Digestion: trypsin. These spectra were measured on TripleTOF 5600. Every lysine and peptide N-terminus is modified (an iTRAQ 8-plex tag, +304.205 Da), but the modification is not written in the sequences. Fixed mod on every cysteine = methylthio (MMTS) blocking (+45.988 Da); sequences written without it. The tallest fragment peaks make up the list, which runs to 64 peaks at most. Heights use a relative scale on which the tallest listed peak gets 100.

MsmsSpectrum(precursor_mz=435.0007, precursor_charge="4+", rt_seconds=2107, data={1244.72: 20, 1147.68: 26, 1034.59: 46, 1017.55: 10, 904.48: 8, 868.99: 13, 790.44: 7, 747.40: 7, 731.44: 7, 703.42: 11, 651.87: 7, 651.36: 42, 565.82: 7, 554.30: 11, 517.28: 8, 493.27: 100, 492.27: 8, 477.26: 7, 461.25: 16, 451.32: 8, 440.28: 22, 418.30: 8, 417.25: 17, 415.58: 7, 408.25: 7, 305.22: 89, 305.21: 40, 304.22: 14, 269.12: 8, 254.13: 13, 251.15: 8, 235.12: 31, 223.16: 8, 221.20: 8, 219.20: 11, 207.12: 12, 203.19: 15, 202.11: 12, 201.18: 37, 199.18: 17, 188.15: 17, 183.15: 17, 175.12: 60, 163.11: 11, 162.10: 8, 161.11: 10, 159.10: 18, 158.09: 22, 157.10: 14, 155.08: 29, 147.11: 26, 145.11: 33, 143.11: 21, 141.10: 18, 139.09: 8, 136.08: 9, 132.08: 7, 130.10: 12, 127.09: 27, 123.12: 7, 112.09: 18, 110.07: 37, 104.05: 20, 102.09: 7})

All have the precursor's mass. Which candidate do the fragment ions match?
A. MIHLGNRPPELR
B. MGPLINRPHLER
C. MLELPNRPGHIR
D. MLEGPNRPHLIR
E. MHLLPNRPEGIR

B, sequence MGPLINRPHLER.

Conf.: 99%
Peaks accounted for: Imm-M (104.05), Imm-H (110.07), y1-NH3 (158.09), y1 (175.12), whole tag (305.21), y10³⁺ (415.58), y3 (417.25), y7²⁺ (461.25), b2 (493.27), y4 (554.30), y9-NH3²⁺ (565.82), y5 (651.36), b9-H2O²⁺ (651.87), b4 (703.42), y6-NH3 (790.44), parent²⁺ (868.99), y7-NH3 (904.48), y8-NH3 (1017.55), y8 (1034.59), y9 (1147.68), y10 (1244.72)